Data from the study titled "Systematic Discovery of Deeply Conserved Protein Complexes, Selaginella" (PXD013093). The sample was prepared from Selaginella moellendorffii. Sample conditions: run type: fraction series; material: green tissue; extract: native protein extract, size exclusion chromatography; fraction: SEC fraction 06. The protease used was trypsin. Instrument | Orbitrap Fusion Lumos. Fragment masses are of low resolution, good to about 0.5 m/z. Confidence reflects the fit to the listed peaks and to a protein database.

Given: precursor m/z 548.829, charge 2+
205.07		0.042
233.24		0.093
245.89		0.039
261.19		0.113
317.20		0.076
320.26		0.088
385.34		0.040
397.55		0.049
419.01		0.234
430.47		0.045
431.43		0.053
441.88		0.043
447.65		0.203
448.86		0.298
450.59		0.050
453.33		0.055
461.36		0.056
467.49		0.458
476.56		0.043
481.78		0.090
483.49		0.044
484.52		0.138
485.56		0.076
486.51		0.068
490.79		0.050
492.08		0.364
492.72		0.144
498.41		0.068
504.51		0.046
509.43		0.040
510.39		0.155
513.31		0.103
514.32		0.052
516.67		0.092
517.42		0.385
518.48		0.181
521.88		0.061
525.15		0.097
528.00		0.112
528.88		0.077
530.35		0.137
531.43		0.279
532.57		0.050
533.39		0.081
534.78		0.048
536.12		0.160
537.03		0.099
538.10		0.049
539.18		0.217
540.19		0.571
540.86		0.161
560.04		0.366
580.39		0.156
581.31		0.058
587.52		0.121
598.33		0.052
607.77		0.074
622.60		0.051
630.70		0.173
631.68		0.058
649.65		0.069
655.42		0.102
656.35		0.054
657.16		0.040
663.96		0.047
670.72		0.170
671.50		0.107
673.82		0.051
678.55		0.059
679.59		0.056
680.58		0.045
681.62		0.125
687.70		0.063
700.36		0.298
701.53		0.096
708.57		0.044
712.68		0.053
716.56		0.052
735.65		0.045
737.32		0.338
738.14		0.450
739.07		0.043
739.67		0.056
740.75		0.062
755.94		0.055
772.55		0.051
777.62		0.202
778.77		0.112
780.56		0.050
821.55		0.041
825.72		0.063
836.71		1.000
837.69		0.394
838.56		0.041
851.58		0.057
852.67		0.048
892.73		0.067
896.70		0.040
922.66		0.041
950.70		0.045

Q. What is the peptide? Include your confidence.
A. YPPGALLIPR
How sure: fairly high
Other contenders: nothing close

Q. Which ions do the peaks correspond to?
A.
385.34: y3 +IPR
498.41: y4 +L
836.71: y8
419.01: y8++
467.49: y9++ +P
261.19: b2 +YP
922.66: b9
233.24: a2
540.19: parent-H2O++
837.69: y8 isotope

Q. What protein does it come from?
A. Cytochrome P450-dependent monooxygenase (B2XCJ6), residues 353 to 362; number of other genes with the same peptide: 2.